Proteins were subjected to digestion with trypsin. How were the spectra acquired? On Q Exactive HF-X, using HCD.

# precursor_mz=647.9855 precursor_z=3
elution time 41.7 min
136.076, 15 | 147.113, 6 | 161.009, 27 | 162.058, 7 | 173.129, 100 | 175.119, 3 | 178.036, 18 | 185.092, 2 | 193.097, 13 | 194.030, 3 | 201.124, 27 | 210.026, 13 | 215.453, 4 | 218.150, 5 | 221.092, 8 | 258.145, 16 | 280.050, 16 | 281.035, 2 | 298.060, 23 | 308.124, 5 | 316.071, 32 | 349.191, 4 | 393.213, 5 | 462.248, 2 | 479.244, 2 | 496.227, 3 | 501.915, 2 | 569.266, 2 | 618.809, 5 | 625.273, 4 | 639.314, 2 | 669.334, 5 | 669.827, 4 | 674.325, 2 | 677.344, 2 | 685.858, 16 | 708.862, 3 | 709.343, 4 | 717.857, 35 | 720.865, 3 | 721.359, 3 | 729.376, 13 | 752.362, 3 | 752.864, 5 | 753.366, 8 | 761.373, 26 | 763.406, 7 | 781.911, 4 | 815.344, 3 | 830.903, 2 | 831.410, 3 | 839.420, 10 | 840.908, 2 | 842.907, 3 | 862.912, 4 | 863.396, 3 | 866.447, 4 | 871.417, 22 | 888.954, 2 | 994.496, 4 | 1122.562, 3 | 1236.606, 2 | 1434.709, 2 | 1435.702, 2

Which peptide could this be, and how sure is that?
1. SLGYSPTNQQLKEM(+15.99)MAK: fairly high, 95%

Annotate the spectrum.
ion	m/z
y(1)	147.113
y(2)	218.150
y(3)	349.191
y(4)	496.227
y(5)	625.273
y(6)	753.366
y(7)	866.447
y(9)	1122.562
y(10)	1236.606
y(10)++	618.809
y(11)++	669.334
y(12)	1434.709
y(12)++	717.857
y(13)++	761.373
y(14)++	842.907
y(15)++	871.417
b(2)	201.124
b(3)	258.145
b(15)++	862.912
y(12)-CH4SO++	685.858
y(12)-NH3++	709.343
y(13)-CH4SO++	729.376
y(13)-H2O++	752.362
y(13)-NH3++	752.864
y(15)-CH4SO++	839.420
a(2)	173.129
internal SP	185.092
internal GY-CO	193.097
internal GY	221.092
internal GYS	308.124
internal PTNQQ	569.266
immonium Y	136.076
y(12) 13C	1435.702